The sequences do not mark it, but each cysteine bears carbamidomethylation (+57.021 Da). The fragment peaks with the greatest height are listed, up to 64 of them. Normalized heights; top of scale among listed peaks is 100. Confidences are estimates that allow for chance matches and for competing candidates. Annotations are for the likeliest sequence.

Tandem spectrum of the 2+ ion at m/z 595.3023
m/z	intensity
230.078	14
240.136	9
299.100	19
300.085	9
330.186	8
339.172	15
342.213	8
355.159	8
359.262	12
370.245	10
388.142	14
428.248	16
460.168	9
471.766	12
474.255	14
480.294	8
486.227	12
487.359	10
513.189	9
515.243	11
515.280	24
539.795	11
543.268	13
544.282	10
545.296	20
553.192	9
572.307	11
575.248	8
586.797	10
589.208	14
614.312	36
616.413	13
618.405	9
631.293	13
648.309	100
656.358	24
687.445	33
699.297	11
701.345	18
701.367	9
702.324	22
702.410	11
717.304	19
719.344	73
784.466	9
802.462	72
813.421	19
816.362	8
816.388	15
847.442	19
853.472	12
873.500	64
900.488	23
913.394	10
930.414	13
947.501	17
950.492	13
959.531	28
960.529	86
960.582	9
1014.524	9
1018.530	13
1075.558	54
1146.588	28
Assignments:
- 230.078: b2
- 299.100: b3-18
- 359.262: y3
- 388.142: b4
- 428.248: y8-18^2+
- 471.766: y9-18^2+
- 487.359: y4
- 586.797: parent-17^2+
- 687.445: y6
- 784.466: y7-18
- 802.462: y7
- 873.500: y8
- 913.394: b9-17
- 930.414: b9
- 960.529: y9
- 1075.558: y10
Leading candidate: [+43.0058]-ADSADAEKVIK, 85%; none of these, 15%
Modified residues: carbamylation on the N-terminus
Molecular formula: C49H84N14O20
Calculated monoisotopic mass: 1188.5986 Da
Error: -7.2 ppm
Intensity explained: 35%
Cleavages seen: 8 of 10
Organism: Escherichia coli
Residues whose order the peaks leave open: A6-E7, I10-K11

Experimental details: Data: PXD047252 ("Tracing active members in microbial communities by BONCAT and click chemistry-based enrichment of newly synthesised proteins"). The study covers Saccharomyces cerevisiae and Escherichia coli str. K-12 substr. W3110. Recorded for this sample: extract: newly synthesised protein eluate (amino acid-blocked streptavidin beads). Digestion of the proteins employed trypsin. The mass spectrometer was Bruker Daltonics timsTOF series.